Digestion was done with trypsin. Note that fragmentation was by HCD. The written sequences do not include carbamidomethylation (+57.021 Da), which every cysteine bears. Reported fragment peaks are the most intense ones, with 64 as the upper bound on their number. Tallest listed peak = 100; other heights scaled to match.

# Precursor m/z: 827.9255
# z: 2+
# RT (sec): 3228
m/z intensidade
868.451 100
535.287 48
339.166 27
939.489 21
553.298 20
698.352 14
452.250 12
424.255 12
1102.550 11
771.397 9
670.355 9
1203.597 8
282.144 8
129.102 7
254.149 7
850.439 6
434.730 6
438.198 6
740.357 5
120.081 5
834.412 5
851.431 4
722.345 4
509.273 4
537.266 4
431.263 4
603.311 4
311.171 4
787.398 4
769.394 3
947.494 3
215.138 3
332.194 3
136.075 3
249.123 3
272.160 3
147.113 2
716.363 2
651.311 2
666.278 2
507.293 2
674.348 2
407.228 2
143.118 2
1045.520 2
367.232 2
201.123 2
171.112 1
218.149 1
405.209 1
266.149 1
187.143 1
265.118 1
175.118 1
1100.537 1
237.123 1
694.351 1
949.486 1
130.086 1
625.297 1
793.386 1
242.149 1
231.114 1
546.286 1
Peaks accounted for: 147.113 y1, 218.149 y2, 332.194 y3, 431.263 y4, 546.286 y5, 603.311 y6, 674.348 y7, 771.397 y8, 868.451 y9, 434.730 y9++, 939.489 y10, 1102.550 y11, 1203.597 y12, 282.144 b3, 339.166 b4, 452.250 b5, 553.298 b6, 716.363 b7, 787.398 b8, 129.102 y1-H2O, 130.086 y1-NH3, 201.123 y2-NH3, 850.439 y9-H2O, 851.431 y9-NH3, 265.118 b3-NH3, 535.287 b6-H2O, 698.352 b7-H2O, 769.394 b8-H2O, 254.149 a3, 311.171 a4, 424.255 a5, 143.118 int(GL-CO), 171.112 int(GL), 187.143 int(LT-CO), 215.138 int(LT), 266.149 int(APP), 272.160 int(GLT), 438.198 int(PPAGD), 537.266 int(PPAGDV), 136.075 imm Y
Best hit: [-17.0265]-QGLGLTYAPPAGDVNAK (confidence 99%)
Calculated mass: 1653.8362 Da | Precursor mass error: +0.1 ppm | Matched intensity: 86% | Cleavages seen: 14 of 16 | Measured neutral mass: 1653.836 Da | Order taken from the database: Q1-L3